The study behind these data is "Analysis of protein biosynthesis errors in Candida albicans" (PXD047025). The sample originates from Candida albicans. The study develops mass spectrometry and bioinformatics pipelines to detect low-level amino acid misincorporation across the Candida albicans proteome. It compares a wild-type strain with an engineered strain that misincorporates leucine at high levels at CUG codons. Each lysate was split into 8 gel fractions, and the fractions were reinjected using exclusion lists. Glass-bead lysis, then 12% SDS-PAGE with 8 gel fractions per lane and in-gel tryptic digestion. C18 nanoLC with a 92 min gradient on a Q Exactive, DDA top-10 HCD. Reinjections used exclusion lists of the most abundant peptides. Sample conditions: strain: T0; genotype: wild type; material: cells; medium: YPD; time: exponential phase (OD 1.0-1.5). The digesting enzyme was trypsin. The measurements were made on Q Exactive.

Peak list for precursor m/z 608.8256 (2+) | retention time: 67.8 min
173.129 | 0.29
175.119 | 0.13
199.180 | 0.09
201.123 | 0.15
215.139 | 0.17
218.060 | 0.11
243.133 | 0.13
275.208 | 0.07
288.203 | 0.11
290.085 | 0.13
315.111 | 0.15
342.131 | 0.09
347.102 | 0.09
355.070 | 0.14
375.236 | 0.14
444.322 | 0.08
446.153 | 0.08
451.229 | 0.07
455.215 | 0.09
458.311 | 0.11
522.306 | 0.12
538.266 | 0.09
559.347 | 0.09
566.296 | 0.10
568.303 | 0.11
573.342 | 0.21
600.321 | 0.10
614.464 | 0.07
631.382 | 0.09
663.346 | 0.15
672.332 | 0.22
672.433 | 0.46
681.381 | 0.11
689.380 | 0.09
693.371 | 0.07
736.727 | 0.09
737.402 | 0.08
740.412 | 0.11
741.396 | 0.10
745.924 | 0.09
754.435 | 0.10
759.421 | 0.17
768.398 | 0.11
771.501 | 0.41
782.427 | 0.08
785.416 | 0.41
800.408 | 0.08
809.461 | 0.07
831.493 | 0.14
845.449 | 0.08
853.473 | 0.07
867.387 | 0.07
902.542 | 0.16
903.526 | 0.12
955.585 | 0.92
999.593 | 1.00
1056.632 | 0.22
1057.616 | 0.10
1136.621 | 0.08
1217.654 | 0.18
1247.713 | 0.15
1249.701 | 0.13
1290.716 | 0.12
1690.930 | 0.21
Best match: C[Carbamidomethyl]GPMVLDALLK
ID confidence: 0.99
Modified residues: carbamidomethylation on C1
Monoisotopic mass: 1215.6356 Da
Precursor mass error: +0.9 ppm
Share of listed intensity explained: 26%
Backbone bonds with an ion: 6 of 10
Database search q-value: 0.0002
Source protein: Succinate dehydrogenase [ubiquinone] iron-sulfur subunit, mitochondrial (SDH2, Q59QN7)
Location: 59-69
Protein's organism: Candida albicans
Precursor neutral mass: 1215.637 Da
Order taken from the database: C1-G2, A8-K11
Peak annotations: {"218.060": "b2", "315.111": "b3", "444.322": "y4", "446.153": "b4", "559.347": "y5", "600.321": "parent-NH3²⁺", "672.433": "y6", "771.501": "y7", "902.542": "y8", "999.593": "y9"}